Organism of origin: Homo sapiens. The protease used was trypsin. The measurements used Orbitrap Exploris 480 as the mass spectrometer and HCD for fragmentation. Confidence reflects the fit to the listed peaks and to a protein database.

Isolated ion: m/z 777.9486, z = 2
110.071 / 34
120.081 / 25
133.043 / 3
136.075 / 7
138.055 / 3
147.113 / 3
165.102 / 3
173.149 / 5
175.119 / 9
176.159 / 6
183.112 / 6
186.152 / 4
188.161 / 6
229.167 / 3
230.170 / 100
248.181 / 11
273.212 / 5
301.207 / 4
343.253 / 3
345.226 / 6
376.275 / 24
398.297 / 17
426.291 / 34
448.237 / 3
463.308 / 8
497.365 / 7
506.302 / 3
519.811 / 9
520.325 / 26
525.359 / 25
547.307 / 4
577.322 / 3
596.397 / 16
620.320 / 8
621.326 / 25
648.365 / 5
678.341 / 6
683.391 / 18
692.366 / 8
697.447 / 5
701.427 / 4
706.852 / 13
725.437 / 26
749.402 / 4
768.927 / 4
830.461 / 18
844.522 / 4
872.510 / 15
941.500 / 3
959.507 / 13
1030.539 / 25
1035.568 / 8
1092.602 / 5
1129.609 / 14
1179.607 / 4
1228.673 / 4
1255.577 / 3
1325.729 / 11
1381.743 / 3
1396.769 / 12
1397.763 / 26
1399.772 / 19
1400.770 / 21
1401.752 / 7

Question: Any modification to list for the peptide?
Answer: Reportable modification: yes; a TMT 6/10/11-plex tag on the N-terminus and a TMT 6/10/11-plex tag on K10.

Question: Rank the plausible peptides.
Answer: (tmt)-PVVAEFYGSK(tmt) 99%

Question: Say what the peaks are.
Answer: 230.170 whole tag | 426.291 b2 | 520.325 y3 | 725.437 b5 | 525.359 b3 | 120.081 imm(F) | 1030.539 y7 | 376.275 y1 | 683.391 y4 | 830.461 y5 | 398.297 a2 | 596.397 b4 | 872.510 b6 | 1129.609 y8 | 959.507 y6 | 1035.568 b7 | 463.308 y2 | 497.365 a3 | 136.075 imm(Y) | 1092.602 b8 | 697.447 a5 | 1228.673 y9 | 941.500 y6-H2O

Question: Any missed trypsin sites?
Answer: Count: 0.

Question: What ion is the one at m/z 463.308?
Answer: The ion at m/z 463.308 is y2, corresponding to the last 2 residues (SK), charge 1+.

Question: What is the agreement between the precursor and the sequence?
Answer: The calculated value is m/z 777.9502, and the resulting error is -2.1 ppm.